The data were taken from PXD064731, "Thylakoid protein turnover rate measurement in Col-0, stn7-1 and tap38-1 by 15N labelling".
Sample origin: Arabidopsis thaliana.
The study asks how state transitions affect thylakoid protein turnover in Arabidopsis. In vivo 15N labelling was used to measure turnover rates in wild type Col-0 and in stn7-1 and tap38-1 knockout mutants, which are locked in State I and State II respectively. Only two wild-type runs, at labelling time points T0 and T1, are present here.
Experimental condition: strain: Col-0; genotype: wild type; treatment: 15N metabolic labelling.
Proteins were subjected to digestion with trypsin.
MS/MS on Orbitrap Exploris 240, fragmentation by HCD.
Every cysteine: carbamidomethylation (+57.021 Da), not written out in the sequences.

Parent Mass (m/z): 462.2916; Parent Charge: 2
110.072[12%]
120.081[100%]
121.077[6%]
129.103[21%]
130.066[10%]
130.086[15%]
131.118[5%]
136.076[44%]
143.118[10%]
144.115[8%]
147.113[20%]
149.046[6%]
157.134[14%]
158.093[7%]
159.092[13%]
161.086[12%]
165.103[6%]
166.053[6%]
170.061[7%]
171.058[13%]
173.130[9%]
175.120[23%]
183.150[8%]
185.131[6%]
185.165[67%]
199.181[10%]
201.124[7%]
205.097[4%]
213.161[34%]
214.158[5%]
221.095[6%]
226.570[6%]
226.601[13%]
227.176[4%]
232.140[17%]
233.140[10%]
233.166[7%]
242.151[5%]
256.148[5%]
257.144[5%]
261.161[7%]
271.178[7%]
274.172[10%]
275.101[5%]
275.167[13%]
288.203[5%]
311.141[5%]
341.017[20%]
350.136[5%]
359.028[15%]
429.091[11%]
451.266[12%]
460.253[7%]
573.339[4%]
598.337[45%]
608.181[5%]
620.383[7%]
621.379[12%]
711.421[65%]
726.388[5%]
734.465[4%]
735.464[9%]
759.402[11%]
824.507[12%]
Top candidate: VLIFYIR [0.50]; or VLLFYLR [0.50]
The sequence fits with Ile and with Leu.
Neutral mass: 922.569 Da
Assignments, taking the likeliest candidate:
120.08 imm F
185.17 a2+
711.42 y5+
598.34 y4+
136.08 imm Y
213.16 b2+
175.12 y1+
451.27 y3+
824.51 y6+
199.18 internal LI-CO
233.17 internal IF-CO
261.16 internal IF
158.09 y1-NH3+
271.18 y2-NH3+
311.14 internal FY
288.20 y2+
227.18 internal LI